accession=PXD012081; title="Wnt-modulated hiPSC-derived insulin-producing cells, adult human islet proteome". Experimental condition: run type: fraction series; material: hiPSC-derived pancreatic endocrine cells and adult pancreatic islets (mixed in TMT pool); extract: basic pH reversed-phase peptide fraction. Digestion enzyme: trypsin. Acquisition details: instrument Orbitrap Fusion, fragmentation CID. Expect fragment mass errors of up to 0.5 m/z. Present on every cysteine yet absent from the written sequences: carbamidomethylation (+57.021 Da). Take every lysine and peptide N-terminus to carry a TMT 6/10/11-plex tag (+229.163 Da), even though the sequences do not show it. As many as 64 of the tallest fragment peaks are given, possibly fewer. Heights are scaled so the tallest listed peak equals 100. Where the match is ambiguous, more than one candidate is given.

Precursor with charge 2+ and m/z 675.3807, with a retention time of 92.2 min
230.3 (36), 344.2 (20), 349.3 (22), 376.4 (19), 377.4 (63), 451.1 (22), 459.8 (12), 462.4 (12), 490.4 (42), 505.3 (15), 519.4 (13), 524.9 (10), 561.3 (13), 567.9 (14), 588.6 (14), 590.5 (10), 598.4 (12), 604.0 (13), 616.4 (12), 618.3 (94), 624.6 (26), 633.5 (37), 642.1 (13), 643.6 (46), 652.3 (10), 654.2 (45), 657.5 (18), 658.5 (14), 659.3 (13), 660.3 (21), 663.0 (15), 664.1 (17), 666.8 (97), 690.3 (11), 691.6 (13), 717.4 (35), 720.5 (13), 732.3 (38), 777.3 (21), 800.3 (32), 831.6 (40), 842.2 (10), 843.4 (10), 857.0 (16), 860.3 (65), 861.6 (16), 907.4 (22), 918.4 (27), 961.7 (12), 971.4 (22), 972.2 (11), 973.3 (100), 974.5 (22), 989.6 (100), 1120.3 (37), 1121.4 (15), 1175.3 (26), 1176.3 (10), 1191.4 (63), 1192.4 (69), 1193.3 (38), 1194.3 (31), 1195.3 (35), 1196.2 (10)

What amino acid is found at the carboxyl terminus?
R, that is, arginine.

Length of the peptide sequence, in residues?
Its length is 9 residues.

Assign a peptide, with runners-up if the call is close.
{"FLQVNSAWR": 0.99}

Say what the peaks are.
y(4)	519.4
y(5)	633.5
y(6)	732.3
y(7)	860.3
y(8)	973.3
b(1)	377.4
b(2)	490.4
b(3)	618.3
b(4)	717.4
b(5)	831.6
b(6)	918.4
b(7)	989.6
y(7)-NH3	843.4
a(1)	349.3
a(2)	462.4
a(3)	590.5
parent-H2O++	666.8
y(8) M+1	974.5

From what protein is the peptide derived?
Dol-P-Man:Man(7)GlcNAc(2)-PP-Dol alpha-1,6-mannosyltransferase (ALG12, Q9BV10), residues 405 to 413.